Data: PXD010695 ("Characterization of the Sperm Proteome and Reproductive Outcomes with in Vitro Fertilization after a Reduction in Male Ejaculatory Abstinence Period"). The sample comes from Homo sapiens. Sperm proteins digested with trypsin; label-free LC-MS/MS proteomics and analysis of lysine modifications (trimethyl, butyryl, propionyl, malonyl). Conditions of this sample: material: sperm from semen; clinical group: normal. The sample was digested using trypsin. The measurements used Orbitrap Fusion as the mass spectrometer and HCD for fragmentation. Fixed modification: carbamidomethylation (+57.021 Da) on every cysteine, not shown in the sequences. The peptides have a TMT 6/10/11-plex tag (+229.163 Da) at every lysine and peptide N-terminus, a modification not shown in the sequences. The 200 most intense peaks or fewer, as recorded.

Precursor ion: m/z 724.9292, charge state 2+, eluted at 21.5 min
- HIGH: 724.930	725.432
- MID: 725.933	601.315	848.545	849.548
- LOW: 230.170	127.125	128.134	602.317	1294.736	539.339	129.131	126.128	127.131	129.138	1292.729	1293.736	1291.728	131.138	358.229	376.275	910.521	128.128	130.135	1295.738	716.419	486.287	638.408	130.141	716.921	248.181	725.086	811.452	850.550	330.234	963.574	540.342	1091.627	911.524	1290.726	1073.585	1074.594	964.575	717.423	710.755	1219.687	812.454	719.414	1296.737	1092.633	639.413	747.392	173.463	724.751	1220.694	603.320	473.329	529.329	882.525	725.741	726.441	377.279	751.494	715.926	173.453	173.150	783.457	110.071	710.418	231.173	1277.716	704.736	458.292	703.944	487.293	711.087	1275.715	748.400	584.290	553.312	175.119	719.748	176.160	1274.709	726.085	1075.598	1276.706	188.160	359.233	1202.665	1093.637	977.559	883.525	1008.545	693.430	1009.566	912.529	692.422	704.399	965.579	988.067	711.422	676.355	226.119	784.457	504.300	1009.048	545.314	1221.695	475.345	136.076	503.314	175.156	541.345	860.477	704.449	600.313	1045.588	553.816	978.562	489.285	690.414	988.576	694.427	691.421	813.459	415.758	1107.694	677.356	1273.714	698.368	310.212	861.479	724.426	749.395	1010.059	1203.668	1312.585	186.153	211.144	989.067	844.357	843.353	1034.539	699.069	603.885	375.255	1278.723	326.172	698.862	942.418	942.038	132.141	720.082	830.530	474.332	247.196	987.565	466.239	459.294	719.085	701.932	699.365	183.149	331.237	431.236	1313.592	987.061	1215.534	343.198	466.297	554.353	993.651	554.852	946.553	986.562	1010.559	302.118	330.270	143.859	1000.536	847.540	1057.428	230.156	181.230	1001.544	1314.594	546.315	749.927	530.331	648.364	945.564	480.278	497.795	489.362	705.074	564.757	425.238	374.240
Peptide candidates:
#1 QQDPLVYK (near certain, 99%)
PTMs: only the fixed ones
Elemental formula: C61[13C]8H111N13[15N]2O18
Precursor mass error: -0.1 ppm
Bonds covered: 7 of 7
Protein: Long-chain-fatty-acid--CoA ligase ACSBG2 (ACSBG2, Q5FVE4)
Protein positions: 598-605
Species: Homo sapiens
Order not fixed by the main ion series: none
Identified fragments: reporter (126.128), reporter (127.125), reporter (127.131), reporter (128.128), reporter (128.134), reporter (129.131), reporter (129.138), reporter (130.135), reporter (130.141), reporter (131.138), reporter M+1 (132.141), imm. Y (136.076), internal PL-CO (183.149), internal PL (211.144), intact tag (230.170), intact tag M+1 (231.173), internal PLV (310.212), internal DPL (326.172), a1 (330.234), a1 M+1 (331.237), b1 (358.229), b1 M+1 (359.233), y1 (376.275), y1 M+1 (377.279), internal DPLV (425.238), a2 (458.292), a2 M+1 (459.294), b2 (486.287), b2 M+1 (487.293), y2 (539.339), y2 M+1 (540.342), y2 M+2 (541.345), b3-NH3 (584.290), b3 (601.315), b3 M+1 (602.317), b3 M+2 (603.320), y3 (638.408), y3 M+1 (639.413), b4 (698.368), b4 M+1 (699.365), prec-H2O(2+) (715.926), prec-NH3(2+) (716.419), prec-NH3(2+) M+1 (716.921), prec-NH3(2+) M+2 (717.423), prec(2+) (724.930), prec(2+) M+1 (725.432), prec(2+) M+2 (725.933), prec(2+) M+3 (726.441), y4 (751.494), a5 (783.457), a5 M+1 (784.457), b5 (811.452), b5 M+1 (812.454), b5 M+2 (813.459), y5 (848.545), y5 M+1 (849.548), y5 M+2 (850.550), a6 (882.525), a6 M+1 (883.525), b6 (910.521), b6 M+1 (911.524), b6 M+2 (912.529), y6-H2O (945.564), y6-NH3 (946.553), y6 (963.574), y6 M+1 (964.575), y6 M+2 (965.579), a7 (1045.588), b7 (1073.585), b7 M+1 (1074.594), b7 M+2 (1075.598), y7 (1091.627), y7 M+1 (1092.633), y7 M+2 (1093.637)